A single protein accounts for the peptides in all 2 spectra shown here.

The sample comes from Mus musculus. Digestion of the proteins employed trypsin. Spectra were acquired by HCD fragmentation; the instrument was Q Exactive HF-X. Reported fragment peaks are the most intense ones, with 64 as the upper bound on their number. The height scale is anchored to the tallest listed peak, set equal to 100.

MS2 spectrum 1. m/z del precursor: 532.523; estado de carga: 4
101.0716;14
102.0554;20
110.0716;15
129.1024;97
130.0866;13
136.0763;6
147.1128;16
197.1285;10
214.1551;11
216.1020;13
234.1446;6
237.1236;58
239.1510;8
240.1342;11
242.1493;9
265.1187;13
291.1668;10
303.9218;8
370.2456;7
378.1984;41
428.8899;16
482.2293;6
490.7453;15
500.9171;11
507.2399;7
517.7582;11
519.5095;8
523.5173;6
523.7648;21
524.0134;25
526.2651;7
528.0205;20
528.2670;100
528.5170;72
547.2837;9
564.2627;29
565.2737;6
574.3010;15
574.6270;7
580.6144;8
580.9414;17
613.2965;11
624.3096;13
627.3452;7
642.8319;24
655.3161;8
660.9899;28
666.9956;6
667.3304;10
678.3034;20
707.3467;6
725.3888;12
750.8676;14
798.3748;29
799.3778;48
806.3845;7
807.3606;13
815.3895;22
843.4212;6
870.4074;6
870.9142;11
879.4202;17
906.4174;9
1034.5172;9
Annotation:
| m/z | ion |
|---|---|
| 147.1128 | y1 +K |
| 234.1446 | y2 +S |
| 291.1668 | y3 +G |
| 378.1984 | y4 +S |
| 507.2399 | y5 +E |
| 564.2627 | y6 +G |
| 678.3034 | y7 +N |
| 906.4174 | y9 +VE |
| 1034.5172 | y10 +K |
| 517.7582 | y10++ |
| 574.3010 | y11++ +I |
| 642.8319 | y12++ +H |
| 428.8899 | y12+++ |
| 707.3467 | y13++ +E |
| 750.8676 | y14++ +S |
| 500.9171 | y14+++ |
| 815.3895 | y15++ +E |
| 879.4202 | y16++ +Q |
| 624.3096 | y17+++ +I |
| 666.9956 | y18+++ +Q |
| 370.2456 | b3 +KQI |
| 627.3452 | b5 +QE |
| 843.4212 | b7 +SE |
| 490.7453 | b8++ +H |
| 547.2837 | b9++ +I |
| 725.3888 | b12++ +KVE |
| 660.9899 | b18+++ |
| 129.1024 | y1-H2O |
| 130.0866 | y1-NH3 |
| 806.3845 | y15-H2O++ |
| 870.4074 | y16-H2O++ |
| 870.9142 | y16-NH3++ |
| 239.1510 | b2-H2O |
| 240.1342 | b2-NH3 |
| 482.2293 | b8-NH3++ |
| 528.0205 | prec-H2O++++ |
| 528.2670 | prec-NH3++++ |
| 214.1551 | internal-QI-CO |
| 242.1493 | internal-QI |
| 101.0716 | Q immonium |
| 102.0554 | E immonium |
| 110.0716 | H immonium |
| 528.5170 | prec-NH3++++ M+1 |
| 667.3304 | y18+++ M+1 |
Peptide candidates:
1. KQIQESEHIKVENGESGSK [0.99]

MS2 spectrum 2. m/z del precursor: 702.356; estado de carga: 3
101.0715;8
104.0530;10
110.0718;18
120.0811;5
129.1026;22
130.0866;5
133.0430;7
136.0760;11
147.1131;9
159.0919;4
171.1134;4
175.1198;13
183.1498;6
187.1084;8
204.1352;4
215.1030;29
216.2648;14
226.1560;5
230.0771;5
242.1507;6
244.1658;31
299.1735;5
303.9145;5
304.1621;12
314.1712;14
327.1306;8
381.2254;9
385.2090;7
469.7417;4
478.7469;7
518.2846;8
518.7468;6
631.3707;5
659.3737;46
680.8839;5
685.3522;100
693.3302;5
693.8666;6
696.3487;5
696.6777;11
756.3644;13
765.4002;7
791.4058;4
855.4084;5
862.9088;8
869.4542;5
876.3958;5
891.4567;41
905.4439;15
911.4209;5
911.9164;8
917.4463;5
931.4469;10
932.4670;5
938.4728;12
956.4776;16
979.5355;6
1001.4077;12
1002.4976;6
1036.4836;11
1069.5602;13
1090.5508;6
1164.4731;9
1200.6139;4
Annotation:
| m/z | ion |
|---|---|
| 147.1131 | y1 +K |
| 244.1658 | y2 +P |
| 381.2254 | y3 +H |
| 518.2846 | y4 +H |
| 631.3707 | y5 +L |
| 791.4058 | y6 +C(cam) |
| 905.4439 | y7 +N |
| 1036.4836 | y8 +M |
| 518.7468 | y8++ |
| 230.0771 | b2 +DN |
| 756.3644 | b6 |
| 869.4542 | b7 +I |
| 956.4776 | b8 +S |
| 478.7469 | b8++ |
| 1069.5602 | b9 +I |
| 1200.6139 | b10 +M |
| 862.9088 | b14++ |
| 931.4469 | b15++ +H |
| 129.1026 | y1-H2O |
| 130.0866 | y1-NH3 |
| 226.1560 | y2-H2O |
| 469.7417 | b8-H2O++ |
| 696.3487 | prec-H2O+++ |
| 696.6777 | prec-NH3+++ |
| 101.0715 | Q immonium |
| 104.0530 | M immonium |
| 110.0718 | H immonium |
| 133.0430 | C(cam) immonium |
Peptide candidates:
1. DNIRQEISIMNC(cam)LHHPK [0.90]

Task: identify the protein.
Myosin light chain kinase, smooth muscle (Mylk, Q6PDN3).